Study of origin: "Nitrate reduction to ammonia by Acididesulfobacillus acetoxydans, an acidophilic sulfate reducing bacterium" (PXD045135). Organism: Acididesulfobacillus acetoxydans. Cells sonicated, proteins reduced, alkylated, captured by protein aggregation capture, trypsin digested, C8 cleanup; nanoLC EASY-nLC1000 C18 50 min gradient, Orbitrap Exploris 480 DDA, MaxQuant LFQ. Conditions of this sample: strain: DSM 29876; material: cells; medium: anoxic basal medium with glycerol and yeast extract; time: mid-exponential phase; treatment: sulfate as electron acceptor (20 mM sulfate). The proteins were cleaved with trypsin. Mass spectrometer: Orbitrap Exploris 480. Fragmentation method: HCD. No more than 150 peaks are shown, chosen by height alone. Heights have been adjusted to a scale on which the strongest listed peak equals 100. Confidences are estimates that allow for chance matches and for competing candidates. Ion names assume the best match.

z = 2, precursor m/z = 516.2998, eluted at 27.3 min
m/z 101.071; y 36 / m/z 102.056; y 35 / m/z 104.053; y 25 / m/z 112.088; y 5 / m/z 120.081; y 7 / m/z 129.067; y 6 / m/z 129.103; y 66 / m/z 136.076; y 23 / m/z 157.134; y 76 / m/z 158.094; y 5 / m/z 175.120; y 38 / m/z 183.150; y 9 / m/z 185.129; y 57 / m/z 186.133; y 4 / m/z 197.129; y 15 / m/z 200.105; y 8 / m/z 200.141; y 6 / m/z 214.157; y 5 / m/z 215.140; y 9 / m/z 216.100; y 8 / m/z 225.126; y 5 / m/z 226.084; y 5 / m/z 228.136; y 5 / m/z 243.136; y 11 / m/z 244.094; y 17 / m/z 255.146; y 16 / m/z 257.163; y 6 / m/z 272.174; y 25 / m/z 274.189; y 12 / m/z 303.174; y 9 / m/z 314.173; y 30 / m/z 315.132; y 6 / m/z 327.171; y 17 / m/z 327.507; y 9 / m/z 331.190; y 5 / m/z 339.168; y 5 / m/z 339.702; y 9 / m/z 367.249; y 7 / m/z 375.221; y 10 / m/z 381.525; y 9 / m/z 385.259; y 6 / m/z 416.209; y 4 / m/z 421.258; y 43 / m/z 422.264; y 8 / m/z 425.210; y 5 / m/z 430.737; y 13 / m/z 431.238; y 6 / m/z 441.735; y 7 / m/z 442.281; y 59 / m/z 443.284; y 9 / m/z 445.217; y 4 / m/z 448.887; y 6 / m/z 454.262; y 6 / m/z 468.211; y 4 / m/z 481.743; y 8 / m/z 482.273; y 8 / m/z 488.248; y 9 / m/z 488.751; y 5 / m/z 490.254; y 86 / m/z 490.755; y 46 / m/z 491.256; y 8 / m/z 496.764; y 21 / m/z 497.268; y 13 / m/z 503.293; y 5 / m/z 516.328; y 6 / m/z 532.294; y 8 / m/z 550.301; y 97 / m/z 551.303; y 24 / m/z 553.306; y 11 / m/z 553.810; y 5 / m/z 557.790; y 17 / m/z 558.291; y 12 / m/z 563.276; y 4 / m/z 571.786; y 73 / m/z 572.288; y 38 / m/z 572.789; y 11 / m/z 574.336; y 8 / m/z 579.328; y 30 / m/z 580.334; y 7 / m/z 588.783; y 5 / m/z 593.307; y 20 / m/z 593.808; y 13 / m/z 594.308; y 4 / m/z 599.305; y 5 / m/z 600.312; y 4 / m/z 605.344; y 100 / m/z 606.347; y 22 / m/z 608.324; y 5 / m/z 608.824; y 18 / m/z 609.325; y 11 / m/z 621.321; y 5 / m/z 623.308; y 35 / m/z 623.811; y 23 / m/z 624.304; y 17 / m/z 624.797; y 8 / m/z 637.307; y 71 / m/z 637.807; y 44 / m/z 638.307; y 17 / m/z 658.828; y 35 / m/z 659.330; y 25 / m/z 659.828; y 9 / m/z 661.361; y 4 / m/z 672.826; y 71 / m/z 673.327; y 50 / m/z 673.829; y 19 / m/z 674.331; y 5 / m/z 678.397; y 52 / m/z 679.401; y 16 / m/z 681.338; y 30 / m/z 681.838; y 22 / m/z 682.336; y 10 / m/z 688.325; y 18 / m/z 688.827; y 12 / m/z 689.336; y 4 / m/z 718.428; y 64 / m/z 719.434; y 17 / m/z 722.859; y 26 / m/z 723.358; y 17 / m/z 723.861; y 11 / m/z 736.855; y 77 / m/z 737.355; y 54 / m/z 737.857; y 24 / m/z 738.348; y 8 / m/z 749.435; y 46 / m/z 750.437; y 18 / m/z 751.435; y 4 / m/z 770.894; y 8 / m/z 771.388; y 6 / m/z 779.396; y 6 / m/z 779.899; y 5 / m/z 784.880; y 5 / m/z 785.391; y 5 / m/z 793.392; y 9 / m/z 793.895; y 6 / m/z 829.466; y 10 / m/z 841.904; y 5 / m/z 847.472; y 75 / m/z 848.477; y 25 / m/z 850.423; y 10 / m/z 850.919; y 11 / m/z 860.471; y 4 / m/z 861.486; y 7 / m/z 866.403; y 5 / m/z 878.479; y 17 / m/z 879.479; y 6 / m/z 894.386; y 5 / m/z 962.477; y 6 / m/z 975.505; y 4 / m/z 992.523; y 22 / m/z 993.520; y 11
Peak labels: 175.120 (y1 +R) | 272.174 (y2 +P) | 385.259 (y3 +I) | 442.281 (y4 +G) | 605.344 (y5 +Y) | 303.174 (y5++) | 718.428 (y6 +L) | 847.472 (y7 +E) | 185.129 (b2 +AL) | 314.173 (b3 +E) | 158.094 (y1-NH3) | 255.146 (y2-NH3) | 829.466 (y7-H2O) | 157.134 (a2) | 102.056 (immonium E) | 112.088 (immonium R-NH3) | 136.076 (immonium Y) | 186.133 (b2 isotope) | 443.284 (y4 isotope) | 606.347 (y5 isotope) | 719.434 (y6 isotope) | 848.477 (y7 isotope)
Assignment: ALELYGIPR, probability 0.99
Monoisotopic mass: 1030.5811 Da
Error: +3.8 ppm
Bond coverage: 7 of 8
Source protein: fructose-bisphosphate aldolase (DEACI_0562, A0A8S0WYF7)
Position in protein: 40-48
Protein's organism: Acididesulfobacillus acetoxydans
Probably co-isolated: PIRPDERDYMAQINEAKEFVR [z=5] - 274.189 (y2) | 367.249 (b3) | 421.258 (y3) | 550.301 (y4) | 579.328 (b5) | 678.397 (y5) | 749.435 (y6) | 878.479 (y7) | 992.523 (y8)